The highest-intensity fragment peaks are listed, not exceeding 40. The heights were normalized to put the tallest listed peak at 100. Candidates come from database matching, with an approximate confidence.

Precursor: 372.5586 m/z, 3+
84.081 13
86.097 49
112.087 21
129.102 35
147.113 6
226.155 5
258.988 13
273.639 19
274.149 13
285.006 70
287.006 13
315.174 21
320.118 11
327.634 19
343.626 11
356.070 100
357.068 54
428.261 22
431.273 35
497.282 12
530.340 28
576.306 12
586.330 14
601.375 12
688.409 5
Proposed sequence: RASISAVQRK
Confidence in the match: 0.99
Lower-ranked matches: nothing close
Theoretical neutral mass: 1114.6571 Da
Precursor error: -2.8 ppm
Intensity explained: 45%
Cleavages seen: 6 of 9
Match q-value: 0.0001
From protein: DNA translocase FtsK (ftsK, Q88FS8)
Residues: 785-794
Ion assignments:
K-NH3 immonium 84.081
L/I immonium 86.097
R-NH3 immonium 112.087
y1-H2O+ 129.102
y1+ 147.113
b3+ 315.174
b4+ 428.261
y3+ 431.273
b5-H2O+ 497.282
y4+ 530.340
b6+ 586.330
y5+ 601.375
y6+ 688.409

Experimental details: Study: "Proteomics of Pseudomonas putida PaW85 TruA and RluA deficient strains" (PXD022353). Sample species: Pseudomonas putida KT2440. Cleaved with trypsin. MS used: LTQ Orbitrap XL.